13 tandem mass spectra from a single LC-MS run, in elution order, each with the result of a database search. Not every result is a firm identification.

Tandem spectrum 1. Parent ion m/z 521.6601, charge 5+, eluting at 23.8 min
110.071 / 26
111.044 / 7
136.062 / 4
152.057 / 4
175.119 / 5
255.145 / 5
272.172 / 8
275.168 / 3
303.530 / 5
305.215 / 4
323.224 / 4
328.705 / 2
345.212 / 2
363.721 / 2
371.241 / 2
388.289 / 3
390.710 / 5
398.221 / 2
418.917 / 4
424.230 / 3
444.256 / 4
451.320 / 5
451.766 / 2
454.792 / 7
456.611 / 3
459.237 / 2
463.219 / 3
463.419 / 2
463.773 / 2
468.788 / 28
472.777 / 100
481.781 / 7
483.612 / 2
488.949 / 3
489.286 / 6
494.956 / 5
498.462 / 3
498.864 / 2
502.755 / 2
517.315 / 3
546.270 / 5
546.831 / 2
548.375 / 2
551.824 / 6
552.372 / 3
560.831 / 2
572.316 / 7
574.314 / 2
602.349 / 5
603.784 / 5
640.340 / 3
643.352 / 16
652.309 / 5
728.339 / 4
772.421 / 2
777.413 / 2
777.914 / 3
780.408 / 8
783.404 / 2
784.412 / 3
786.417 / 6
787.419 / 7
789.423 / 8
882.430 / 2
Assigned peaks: b5²⁺ 468.788 | immonium H 110.071 | y6 643.352 | y7 780.408 | y2 272.172 | y5 572.316 | b7-H2O²⁺ 551.824 | y11²⁺ 603.784 | b8-H3PO4²⁺ 602.349 | y2-NH3 255.145 | y1 175.119 | y12²⁺ 652.309 | y10²⁺ 546.270 | y7²⁺ 390.710 | y4 444.256 | cleaved tag 305.215 | b4³⁺ 275.168 | b6²⁺ 517.315 | y8²⁺ 459.237 | y9²⁺ 502.755 | b6³⁺ 345.212 | b3²⁺ 363.721 | b7²⁺ 560.831
Call: (+304.21)-QHRPLPST(+79.97)PDSSHHAQATPR 75% / (+304.21)-QHRPLPS(+79.97)TPDSSHHAQATPR 25%
Localization is not certain.
Precursor neutral mass: 2603.264 Da

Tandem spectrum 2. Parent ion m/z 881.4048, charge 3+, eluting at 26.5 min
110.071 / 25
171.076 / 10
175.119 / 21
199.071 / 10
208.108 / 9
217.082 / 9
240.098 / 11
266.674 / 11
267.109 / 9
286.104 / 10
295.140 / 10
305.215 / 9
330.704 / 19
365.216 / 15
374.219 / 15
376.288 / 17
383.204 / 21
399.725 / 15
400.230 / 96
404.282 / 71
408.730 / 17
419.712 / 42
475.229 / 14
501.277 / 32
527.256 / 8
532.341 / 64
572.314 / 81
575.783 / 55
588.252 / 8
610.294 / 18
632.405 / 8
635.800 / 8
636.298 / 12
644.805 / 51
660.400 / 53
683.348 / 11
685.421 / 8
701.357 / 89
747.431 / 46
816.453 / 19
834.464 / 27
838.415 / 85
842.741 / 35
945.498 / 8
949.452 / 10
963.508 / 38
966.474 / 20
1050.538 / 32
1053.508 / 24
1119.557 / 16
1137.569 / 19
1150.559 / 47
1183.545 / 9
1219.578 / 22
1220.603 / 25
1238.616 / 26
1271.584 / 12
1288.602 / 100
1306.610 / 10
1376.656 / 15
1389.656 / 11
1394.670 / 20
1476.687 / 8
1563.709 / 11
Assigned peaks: y4 400.230 | y7 701.357 | y8 838.415 | y6 572.314 | b1 404.282 | b2 532.341 | y11²⁺ 575.783 | b3 660.400 | y11 1150.559 | b4 747.431 | y8²⁺ 419.712 | b6 963.508 | y5 501.277 | b7 1050.538 | b5 834.464 | b9 1238.616 | immonium H 110.071 | b9-H2O 1220.603 | y10 1053.508 | y12-H3PO4 1219.578 | y1 175.119 | y4-NH3 383.204 | y9 966.474 | b11-H3PO4 1394.670 | b5-H2O 816.453 | b8 1137.569 | y12-H3PO4²⁺ 610.294 | a1 376.288 | b8-H2O 1119.557 | y9-NH3²⁺ 475.229 | y7-H2O 683.348 | internal SE-H2O 199.071 | y13-H3PO4 1306.610 | y9-NH3 949.452 | internal SE 217.082 | internal HE 267.109 | cleaved tag 305.215 | b6-H2O 945.498 | y10²⁺ 527.256 | a3 632.405
Call: (+304.21)-VQQSSESSTSS(+79.97)PSQHEATPGAR 99%
Mods: a TMTpro tag on the N-terminus and phosphorylation on S11
Bonds covered: 18 of 21
Precursor neutral mass: 2641.193 Da

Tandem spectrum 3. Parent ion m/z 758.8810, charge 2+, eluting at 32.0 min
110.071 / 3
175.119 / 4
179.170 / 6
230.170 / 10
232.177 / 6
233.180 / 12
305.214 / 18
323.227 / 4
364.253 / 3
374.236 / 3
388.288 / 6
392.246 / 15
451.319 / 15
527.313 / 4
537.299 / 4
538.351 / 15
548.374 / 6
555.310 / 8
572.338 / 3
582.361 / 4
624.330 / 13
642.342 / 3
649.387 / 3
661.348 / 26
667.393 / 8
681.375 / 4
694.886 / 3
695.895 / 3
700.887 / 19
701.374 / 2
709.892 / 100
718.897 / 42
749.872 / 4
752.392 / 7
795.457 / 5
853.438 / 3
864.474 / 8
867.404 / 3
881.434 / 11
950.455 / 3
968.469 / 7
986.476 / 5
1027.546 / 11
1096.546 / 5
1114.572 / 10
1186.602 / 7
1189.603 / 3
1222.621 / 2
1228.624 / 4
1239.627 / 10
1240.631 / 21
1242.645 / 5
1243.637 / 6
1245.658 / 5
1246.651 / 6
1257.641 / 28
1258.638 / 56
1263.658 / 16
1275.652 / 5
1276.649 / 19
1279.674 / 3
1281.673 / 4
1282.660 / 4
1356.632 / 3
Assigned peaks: prec-H3PO4²⁺ 709.892 | cleaved tag 305.214 | y2 538.351 | b1 392.246 | y1 451.319 | b3-H3PO4 624.330 | b5-H3PO4 881.434 | y6-H3PO4 1027.546 | y5-H3PO4 864.474 | b2 555.310 | y3 667.393 | b4-H3PO4 752.392 | b6-H3PO4 968.469 | y4 795.457 | a2 527.313 | prec-H2O²⁺ 749.872 | b2-H2O 537.299 | y3-H2O 649.387 | a1 364.253
Call: (+304.21)-SYS(+79.97)QESK(+304.21) 99%
Mods: a TMTpro tag on the N-terminus, phosphorylation on S3 and a TMTpro tag on K7
Bonds covered: 6 of 6
Precursor neutral mass: 1515.747 Da

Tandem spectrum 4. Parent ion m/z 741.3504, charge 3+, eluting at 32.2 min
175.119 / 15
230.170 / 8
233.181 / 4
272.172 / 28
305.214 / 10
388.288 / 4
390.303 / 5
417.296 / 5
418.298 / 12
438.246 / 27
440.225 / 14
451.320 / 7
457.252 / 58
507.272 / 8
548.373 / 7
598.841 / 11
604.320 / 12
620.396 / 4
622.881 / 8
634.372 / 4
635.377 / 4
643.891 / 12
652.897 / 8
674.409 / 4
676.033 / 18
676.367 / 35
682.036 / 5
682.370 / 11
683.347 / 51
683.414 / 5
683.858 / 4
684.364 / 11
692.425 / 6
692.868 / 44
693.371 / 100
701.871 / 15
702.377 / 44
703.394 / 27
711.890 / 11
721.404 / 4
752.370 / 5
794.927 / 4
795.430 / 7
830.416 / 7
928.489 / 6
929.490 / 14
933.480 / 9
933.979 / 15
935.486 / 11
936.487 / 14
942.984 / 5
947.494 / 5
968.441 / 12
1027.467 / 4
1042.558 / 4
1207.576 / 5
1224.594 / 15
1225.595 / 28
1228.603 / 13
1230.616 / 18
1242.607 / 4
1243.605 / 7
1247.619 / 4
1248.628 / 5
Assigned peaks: y2 272.172 | y4-H3PO4 438.246 | y1 175.119 | b6²⁺ 598.841 | b8²⁺ 711.890 | cleaved tag 305.214 | b2 507.272 | b10-H3PO4²⁺ 13C 795.430 | b10-H3PO4²⁺ 794.927
Call: (+304.21)-SDGEAK(+304.21)PEPS(+79.97)PS(+79.97)PR 90%
Mods: a TMTpro tag on the N-terminus, a TMTpro tag on K6, phosphorylation on S10 and phosphorylation on S12
Bonds covered: 5 of 13
Precursor neutral mass: 2221.029 Da

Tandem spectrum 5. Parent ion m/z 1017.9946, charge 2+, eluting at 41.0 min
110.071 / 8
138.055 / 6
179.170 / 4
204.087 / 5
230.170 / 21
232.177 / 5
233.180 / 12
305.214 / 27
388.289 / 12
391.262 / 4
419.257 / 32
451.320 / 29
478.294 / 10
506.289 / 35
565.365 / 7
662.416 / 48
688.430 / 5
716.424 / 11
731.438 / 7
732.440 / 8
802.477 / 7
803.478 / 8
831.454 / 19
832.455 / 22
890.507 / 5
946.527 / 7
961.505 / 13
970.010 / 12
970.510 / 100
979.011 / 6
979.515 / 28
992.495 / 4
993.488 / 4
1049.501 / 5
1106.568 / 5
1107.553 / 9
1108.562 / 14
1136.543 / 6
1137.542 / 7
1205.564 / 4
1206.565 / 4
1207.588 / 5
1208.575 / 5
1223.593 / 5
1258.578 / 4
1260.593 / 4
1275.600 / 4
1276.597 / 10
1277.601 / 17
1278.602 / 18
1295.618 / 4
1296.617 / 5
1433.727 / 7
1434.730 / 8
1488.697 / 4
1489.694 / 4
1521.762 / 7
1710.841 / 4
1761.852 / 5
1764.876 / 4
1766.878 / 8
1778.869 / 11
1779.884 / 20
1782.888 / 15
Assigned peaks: y3 662.416 | b2 506.289 | b1 419.257 | y1 451.320 | cleaved tag 305.214 | b5 831.454 | b4 716.424 | a2 478.294 | y5-H3PO4 13C 803.478 | y5-H3PO4 802.477 | y2 565.365 | y7-H3PO4 946.527 | y4-H3PO4 731.438 | a4 688.430 | y8-H3PO4 1106.568 | a1 391.262 | b10-H3PO4 1275.600 | b9 1206.565
Call: (+304.21)-NSPLDC(+57.02)GSAS(+79.97)PNK(+304.21) 99%
Mods: a TMTpro tag on the N-terminus, carbamidomethylation on C6, phosphorylation on S10 and a TMTpro tag on K13
Bonds covered: 8 of 12
Precursor neutral mass: 2033.975 Da

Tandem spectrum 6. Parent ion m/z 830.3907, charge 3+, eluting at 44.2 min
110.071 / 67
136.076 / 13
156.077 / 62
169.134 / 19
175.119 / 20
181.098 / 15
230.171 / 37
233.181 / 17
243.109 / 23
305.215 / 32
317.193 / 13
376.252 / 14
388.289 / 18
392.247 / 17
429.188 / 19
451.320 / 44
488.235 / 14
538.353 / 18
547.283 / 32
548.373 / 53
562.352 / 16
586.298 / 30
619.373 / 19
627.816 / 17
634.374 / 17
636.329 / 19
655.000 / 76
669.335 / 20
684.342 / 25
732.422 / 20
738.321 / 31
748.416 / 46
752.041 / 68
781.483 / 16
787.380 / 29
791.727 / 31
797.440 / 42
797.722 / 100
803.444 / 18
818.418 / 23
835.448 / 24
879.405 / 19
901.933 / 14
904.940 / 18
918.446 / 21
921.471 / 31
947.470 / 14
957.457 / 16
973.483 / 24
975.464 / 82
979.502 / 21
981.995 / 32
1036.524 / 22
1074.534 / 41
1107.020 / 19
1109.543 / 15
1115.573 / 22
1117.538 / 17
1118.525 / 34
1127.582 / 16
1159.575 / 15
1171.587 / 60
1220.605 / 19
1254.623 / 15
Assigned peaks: y9 975.464 | immonium H 110.071 | y11 1171.587 | b5 748.416 | y10 1074.534 | y5 547.283 | cleaved tag 305.215 | y11²⁺ 586.298 | y6 684.342 | b18-H3PO4²⁺ 973.483 | b6 835.448 | b9 1036.524 | y8 918.446 | b8 979.502 | y1 175.119 | internal GSFH 429.188 | b4 619.373 | b11-H3PO4 1220.605 | y12-H3PO4²⁺ 627.816 | b1 392.247 | y9-H2O 957.457 | b3 562.352 | y12-H3PO4 1254.623 | y9²⁺ 488.235 | y3 317.193
Call: (+304.21)-SLGGESSGGTT(+79.97)PVGSFHTEAAR 98%
Mods: a TMTpro tag on the N-terminus and phosphorylation on T11
Bonds covered: 15 of 21
Precursor neutral mass: 2488.150 Da

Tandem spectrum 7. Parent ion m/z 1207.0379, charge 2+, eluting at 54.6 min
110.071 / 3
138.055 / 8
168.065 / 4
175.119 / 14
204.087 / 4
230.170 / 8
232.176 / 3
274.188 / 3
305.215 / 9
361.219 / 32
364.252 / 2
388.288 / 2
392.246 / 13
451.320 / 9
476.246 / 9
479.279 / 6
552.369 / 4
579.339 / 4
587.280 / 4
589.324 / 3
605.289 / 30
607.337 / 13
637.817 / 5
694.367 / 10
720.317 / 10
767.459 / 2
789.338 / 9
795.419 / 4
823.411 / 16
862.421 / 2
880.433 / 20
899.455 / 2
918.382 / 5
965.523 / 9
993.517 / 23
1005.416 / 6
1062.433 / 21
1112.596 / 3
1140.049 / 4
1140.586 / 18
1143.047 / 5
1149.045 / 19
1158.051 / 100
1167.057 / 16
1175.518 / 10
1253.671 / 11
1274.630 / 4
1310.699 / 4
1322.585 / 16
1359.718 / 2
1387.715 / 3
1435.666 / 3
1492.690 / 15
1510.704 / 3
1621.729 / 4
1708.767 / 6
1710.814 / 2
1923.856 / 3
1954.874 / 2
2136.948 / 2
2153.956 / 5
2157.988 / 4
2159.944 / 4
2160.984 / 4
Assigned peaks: prec-H3PO4²⁺ 1158.051 | y3 361.219 | y5 605.289 | b7 993.517 | y10-H3PO4 1062.433 | b6 880.433 | b8 1140.586 | b5 823.411 | y12-H3PO4 1322.585 | y14-H3PO4 1492.690 | y1 175.119 | b1 392.246 | b3 607.337 | b9 1253.671 | y11-H3PO4 1175.518 | b4 694.367 | y6 720.317 | a7 965.523 | cleaved tag 305.215 | y7-H3PO4 789.338 | y4 476.246 | y16-H3PO4 1708.767 | y9-H3PO4 1005.416 | b2 479.279 | y8-H3PO4 918.382 | a5 795.419 | y15-H3PO4 1621.729 | b10 1310.699 | a3 579.339 | y5-H2O 587.280 | y2 274.188 | a8 1112.596 | b3-H2O 589.324 | y18-H3PO4 1923.856 | y13-H3PO4 1435.666 | a1 364.252 | b6-H2O 862.421 | b14-H3PO4 1710.814 | b16-H3PO4 1954.874
Call: (+304.21)-SSQSEGIFLGSES(+79.97)DEDSVR 98%
Mods: a TMTpro tag on the N-terminus and phosphorylation on S13
Bonds covered: 16 of 18
Precursor neutral mass: 2412.061 Da

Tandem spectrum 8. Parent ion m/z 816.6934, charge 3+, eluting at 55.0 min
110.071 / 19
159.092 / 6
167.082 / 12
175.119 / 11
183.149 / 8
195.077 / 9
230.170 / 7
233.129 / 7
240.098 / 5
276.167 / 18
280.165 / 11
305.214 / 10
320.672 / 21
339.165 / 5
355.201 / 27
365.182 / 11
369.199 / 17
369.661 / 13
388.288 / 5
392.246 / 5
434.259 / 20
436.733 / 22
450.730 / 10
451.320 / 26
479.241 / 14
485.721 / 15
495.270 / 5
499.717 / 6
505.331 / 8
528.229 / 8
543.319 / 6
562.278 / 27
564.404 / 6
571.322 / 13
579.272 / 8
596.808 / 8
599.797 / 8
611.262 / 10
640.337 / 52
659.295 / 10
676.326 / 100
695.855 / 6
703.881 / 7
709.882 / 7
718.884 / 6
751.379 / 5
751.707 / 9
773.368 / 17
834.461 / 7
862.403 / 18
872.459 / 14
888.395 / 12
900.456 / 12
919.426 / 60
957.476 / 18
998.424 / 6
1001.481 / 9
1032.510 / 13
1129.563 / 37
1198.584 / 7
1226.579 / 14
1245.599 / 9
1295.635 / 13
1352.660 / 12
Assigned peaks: y6 676.326 | y8 919.426 | b3-H3PO4 640.337 | y10 1129.563 | b3-H3PO4²⁺ 320.672 | b1 434.259 | immonium H 110.071 | b6-H3PO4 957.476 | y7 862.403 | y2 276.167 | b4-H3PO4²⁺ 369.199 | b6-H3PO4²⁺ 479.241 | b2 571.322 | y9 1032.510 | y12-H3PO4 1295.635 | b3²⁺ 369.661 | y13-H3PO4 1352.660 | b5-H3PO4 900.456 | y1 175.119 | b8-H3PO4²⁺ 611.262 | b5-H3PO4²⁺ 450.730 | y6-NH3 659.295 | cleaved tag 305.214 | y5 579.272 | b6²⁺ 528.229 | y11-H3PO4²⁺ 599.797 | y11-H3PO4 1198.584 | a2 543.319 | b5 998.424 | immonium W 159.092 | b5²⁺ 499.717
Call: (+304.21)-EHS(+79.97)PYGPS(+79.97)PLGWPSSETR 99%
Mods: a TMTpro tag on the N-terminus, phosphorylation on S3 and phosphorylation on S8
Bonds covered: 13 of 17
Precursor neutral mass: 2447.058 Da

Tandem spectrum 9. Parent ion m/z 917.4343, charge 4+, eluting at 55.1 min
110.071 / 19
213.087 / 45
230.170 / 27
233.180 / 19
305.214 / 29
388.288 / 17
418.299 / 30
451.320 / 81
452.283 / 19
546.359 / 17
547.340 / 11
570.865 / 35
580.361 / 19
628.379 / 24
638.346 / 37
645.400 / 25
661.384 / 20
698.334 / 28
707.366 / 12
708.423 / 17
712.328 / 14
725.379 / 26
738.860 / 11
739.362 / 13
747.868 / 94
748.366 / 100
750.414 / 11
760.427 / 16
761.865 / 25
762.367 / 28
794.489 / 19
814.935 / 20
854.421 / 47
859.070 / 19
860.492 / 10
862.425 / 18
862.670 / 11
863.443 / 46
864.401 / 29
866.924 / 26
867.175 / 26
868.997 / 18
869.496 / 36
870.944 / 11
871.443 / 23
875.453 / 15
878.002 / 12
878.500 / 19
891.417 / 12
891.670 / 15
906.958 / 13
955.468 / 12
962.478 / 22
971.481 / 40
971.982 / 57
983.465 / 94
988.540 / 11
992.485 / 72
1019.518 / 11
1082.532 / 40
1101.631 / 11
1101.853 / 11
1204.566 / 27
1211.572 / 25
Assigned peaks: y1 451.320 | b6 992.485 | b5 863.443 | b1 418.299 | cleaved tag 305.214 | b8 1204.566 | y3 645.400 | y3-NH3 628.379 | y13²⁺ 13C 871.443 | b3 661.384 | immonium H 110.071 | y13-NH3²⁺ 862.425 | b2 546.359 | y4 760.427 | y5 875.453 | y13²⁺ 870.944 | y6 988.540 | y16-NH3²⁺ 1019.518 | y7 1101.631
Call: (+304.21)-IQDSDEPDLS(+79.97)QNSITGEHSQLLDDGHK(+304.21) 50% / (+304.21)-IQDSDEPDLSQNS(+79.97)ITGEHSQLLDDGHK(+304.21) 35%
Localization is not certain.
Precursor neutral mass: 3665.708 Da

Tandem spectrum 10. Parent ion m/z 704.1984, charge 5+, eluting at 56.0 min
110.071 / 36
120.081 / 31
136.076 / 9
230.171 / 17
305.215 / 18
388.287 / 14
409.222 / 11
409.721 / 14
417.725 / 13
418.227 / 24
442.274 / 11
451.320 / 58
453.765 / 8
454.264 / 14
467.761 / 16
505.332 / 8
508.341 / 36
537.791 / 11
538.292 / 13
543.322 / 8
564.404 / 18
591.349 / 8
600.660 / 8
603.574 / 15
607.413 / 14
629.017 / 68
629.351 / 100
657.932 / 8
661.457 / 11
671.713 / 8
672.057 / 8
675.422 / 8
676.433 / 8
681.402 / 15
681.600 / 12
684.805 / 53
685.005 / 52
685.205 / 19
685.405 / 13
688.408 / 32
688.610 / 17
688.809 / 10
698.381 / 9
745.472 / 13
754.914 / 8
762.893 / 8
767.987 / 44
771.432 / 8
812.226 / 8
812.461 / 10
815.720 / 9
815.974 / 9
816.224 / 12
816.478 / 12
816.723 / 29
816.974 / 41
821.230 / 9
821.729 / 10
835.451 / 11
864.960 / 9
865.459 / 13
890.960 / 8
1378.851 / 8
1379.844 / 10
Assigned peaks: y1 451.320 | y11²⁺ 767.987 | immonium H 110.071 | cleaved tag 305.215 | y2 564.404 | y3 661.457 | b9²⁺ 698.381 | b2 505.332 | b4 771.432
Call: (+304.21)-SIHEIPREELRHT(+79.97)PELPLAPRPLK(+304.21) 90%
Mods: a TMTpro tag on the N-terminus, phosphorylation on T13 and a TMTpro tag on K24
Bonds covered: 7 of 23
Precursor neutral mass: 3515.956 Da

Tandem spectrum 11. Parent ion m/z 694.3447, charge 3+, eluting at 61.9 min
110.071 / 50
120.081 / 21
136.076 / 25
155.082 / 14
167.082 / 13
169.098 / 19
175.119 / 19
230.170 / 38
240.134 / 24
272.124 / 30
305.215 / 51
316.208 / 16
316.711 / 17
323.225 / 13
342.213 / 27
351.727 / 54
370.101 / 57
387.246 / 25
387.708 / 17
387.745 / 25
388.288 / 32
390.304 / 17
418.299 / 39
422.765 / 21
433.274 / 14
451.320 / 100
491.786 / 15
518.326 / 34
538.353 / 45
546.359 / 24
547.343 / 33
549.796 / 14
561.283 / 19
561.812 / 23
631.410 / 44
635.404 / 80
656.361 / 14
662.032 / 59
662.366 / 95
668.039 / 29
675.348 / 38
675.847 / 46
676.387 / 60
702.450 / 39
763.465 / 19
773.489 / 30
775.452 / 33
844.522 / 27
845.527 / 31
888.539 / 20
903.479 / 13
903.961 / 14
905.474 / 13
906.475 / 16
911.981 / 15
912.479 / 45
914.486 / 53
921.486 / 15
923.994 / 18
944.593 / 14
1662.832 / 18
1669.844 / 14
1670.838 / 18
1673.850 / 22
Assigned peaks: y3 370.101 | cleaved tag 305.215 | b4 631.410 | b5 702.450 | b3 518.326 | b6 773.489 | y3-H3PO4 272.124 | b7 844.522
Call: (+304.21)-AAALAAAVAQDPAASGAPS(+79.97)S 55% / (+304.21)-AAALAAAVAQDPAASGAPSS(+79.97) 30%
Localization is not certain.
Precursor neutral mass: 2080.012 Da

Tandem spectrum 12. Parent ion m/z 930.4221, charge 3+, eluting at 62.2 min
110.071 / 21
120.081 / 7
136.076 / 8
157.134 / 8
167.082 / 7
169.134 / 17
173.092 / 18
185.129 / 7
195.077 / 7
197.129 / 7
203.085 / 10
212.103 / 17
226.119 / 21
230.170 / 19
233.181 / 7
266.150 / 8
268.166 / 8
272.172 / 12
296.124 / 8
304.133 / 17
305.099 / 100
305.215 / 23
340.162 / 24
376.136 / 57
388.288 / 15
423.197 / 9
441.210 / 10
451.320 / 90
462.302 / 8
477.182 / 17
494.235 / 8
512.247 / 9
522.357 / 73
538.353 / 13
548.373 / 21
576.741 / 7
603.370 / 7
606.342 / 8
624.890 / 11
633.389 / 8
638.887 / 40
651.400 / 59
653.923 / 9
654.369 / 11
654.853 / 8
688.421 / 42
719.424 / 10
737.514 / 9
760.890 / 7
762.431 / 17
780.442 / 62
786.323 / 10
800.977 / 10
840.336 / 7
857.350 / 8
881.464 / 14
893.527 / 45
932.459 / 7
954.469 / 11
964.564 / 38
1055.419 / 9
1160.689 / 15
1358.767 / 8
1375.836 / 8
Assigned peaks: b2 305.099 | y1 451.320 | y2 522.357 | y4 780.442 | y3 651.400 | b3 376.136 | y5 893.527 | y6 964.564 | internal PNQ 340.162 | cleaved tag 305.215 | internal AT 173.092 | y4-H2O 762.431 | internal PV-CO 169.134 | internal MAT 304.133 | b4 477.182 | internal PN 212.103 | y8 1160.689 | internal TPNQ 441.210 | internal MA 203.085 | internal PNQTA 512.247 | y3-H2O 633.389 | internal AL-CO 157.134 | internal PVA 268.166 | internal AL 185.129 | internal PV 197.129
Call: (+42.01)-MMATPNQTAC(+57.02)NAES(+79.97)PVALEEAK(+304.21) 90% / (+42.01)-MMATPNQT(+79.97)AC(+57.02)NAESPVALEEAK(+304.21) 10%
Localization is not certain.
Mods: acetylation on the N-terminus, carbamidomethylation on C10, phosphorylation on S14 and a TMTpro tag on K22
Bonds covered: 10 of 21
Precursor neutral mass: 2788.244 Da

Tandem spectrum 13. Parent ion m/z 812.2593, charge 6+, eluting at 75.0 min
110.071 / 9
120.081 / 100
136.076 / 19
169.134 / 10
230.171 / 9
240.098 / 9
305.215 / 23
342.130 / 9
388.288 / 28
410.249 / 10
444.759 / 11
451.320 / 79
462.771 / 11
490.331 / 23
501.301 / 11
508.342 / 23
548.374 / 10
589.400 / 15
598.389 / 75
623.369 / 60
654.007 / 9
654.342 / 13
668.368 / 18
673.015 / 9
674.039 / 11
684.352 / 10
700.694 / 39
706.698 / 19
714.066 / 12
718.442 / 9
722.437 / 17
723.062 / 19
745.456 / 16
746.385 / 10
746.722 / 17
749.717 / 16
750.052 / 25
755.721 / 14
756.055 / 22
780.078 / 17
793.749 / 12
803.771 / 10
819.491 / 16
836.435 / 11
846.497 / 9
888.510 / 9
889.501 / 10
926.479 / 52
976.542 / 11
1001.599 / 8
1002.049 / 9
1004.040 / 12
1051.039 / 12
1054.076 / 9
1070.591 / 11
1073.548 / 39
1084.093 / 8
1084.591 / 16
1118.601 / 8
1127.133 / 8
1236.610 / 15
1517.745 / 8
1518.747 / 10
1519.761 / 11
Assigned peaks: immonium F 120.081 | y1 451.320 | y2 598.389 | cleaved tag 305.215 | b18³⁺ 13C 756.055 | b17³⁺ 706.698 | y3 745.456 | b18-H3PO4²⁺ 13C 1084.591 | internal VGK(+304.21) 589.400 | b18³⁺ 755.721 | b15³⁺ 13C 654.342 | y13²⁺ 1004.040 | b17-NH3²⁺ 1051.039 | y6 976.542 | b6-H3PO4²⁺ 462.771 | y11 13C2 1519.761 | y11 13C 1518.747 | b15³⁺ 654.007 | internal EVGK(+304.21) 718.442 | internal PED 342.130 | immonium H 110.071 | b16³⁺ 673.015 | b18-H3PO4²⁺ 1084.093 | y11 1517.745
Call: (+304.21)-S(+79.97)HGRLSGSARPQELVGTFIQQEVGK(+304.21)PEDEASGSFFK(+304.21) 45% / (+304.21)-SHGRLS(+79.97)GSARPQELVGTFIQQEVGK(+304.21)PEDEASGSFFK(+304.21) 40%
Localization is not certain.
Precursor neutral mass: 4867.512 Da

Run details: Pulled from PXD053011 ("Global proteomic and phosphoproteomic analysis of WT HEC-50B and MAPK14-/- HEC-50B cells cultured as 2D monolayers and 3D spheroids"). Biological source: Homo sapiens. Experimental condition: strain: HEC-50B; material: cells; time: 12 days culture; extract: phosphopeptides (Fe-NTA enrichment); mixed conditions: wild type and MAPK14 knockout, 2D monolayer and 3D spheroid; fraction: 4. Digestion protease: trypsin. For these measurements the instrument was Orbitrap Exploris 480 and fragmentation was done by HCD.